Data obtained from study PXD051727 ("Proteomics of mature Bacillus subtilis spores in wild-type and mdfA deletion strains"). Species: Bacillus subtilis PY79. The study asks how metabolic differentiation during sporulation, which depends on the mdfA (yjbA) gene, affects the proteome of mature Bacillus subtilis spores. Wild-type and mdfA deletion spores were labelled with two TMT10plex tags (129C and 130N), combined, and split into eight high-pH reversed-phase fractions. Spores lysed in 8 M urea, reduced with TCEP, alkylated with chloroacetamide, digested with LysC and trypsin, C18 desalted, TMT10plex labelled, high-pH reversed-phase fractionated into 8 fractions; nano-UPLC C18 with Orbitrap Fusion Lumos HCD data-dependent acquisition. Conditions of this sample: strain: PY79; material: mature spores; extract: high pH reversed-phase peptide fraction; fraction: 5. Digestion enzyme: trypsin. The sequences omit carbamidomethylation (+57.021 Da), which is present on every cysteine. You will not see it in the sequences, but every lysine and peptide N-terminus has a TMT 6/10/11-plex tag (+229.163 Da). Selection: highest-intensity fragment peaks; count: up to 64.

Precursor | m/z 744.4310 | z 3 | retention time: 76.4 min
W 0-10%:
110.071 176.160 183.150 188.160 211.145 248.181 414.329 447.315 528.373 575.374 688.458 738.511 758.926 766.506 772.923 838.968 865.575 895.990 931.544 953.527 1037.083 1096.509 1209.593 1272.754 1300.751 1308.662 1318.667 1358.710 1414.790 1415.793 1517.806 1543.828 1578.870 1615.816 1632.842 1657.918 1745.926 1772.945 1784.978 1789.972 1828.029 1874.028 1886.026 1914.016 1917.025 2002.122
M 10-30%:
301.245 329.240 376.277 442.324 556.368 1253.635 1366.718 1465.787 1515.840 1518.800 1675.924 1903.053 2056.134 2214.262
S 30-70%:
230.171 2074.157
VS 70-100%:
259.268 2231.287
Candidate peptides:
1. VLNPIVIGNENEIQAK with a sodium ion in place of a proton (+21.982 Da) (unlocalised): 0.90
What each peak is: 376.277 y1, 447.315 y2, 575.374 y3, 688.458 y4, 931.544 y6, 1253.635 y9, 1366.718 y10, 1465.787 y11, 1578.870 y12, 1675.924 y13, 1789.972 y14, 1903.053 y15, 329.240 b1, 442.324 b2, 556.368 b3, 766.506 b5, 865.575 b6, 1300.751 b10, 1414.790 b11, 1543.828 b12, 1784.978 b14, 1657.918 y13-H2O, 1772.945 y14-NH3, 1886.026 y15-NH3, 301.245 a1, 414.329 a2, 528.373 a3, 738.511 a5, 1272.754 a10, 1515.840 a12, 2231.287 prec, 230.171 tag ion, 1415.793 b11 isotope